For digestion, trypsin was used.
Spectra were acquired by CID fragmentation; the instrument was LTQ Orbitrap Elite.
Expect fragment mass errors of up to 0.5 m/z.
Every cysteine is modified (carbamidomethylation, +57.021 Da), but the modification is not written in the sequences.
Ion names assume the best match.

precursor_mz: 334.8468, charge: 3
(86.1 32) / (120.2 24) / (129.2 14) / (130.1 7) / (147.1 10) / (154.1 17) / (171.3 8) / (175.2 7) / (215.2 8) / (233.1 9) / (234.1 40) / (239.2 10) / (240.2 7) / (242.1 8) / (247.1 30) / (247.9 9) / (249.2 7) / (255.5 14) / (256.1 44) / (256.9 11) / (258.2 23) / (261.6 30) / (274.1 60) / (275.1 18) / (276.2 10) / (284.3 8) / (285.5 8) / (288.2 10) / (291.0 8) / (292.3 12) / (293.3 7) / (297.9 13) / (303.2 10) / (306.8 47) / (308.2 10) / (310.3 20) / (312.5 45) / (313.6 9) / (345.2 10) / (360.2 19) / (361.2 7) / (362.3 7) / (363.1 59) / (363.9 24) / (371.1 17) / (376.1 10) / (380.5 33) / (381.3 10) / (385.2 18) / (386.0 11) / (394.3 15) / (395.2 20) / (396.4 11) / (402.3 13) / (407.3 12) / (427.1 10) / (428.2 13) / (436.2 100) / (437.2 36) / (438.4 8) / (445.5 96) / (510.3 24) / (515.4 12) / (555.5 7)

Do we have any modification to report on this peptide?
The answer is no.

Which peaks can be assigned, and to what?
147.1 is y1 +K, 234.1 is y2 +S, 363.1 is y3 +E, 510.3 is y4 +F, 256.1 is y4^2+, 312.5 is y5^2+ +L, 445.5 is y7^2+ +EH, 385.2 is b6^2+, 215.2 is a2, 380.5 is y6^2+ or b3, 86.1 is immonium L/I, 120.2 is immonium F

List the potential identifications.
1. LEHLFESK (confidence 0.99)

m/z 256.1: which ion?
m/z 256.1 represents y4^2+, namely the last 4 residues (FESK), charge 2+.

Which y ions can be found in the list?
y1, y2, y3, y4, y5 and y7.

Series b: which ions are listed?
b6.

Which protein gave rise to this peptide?
FH1/FH2 domain-containing protein 3 (FHOD3, Q2V2M9), residues 932 to 939.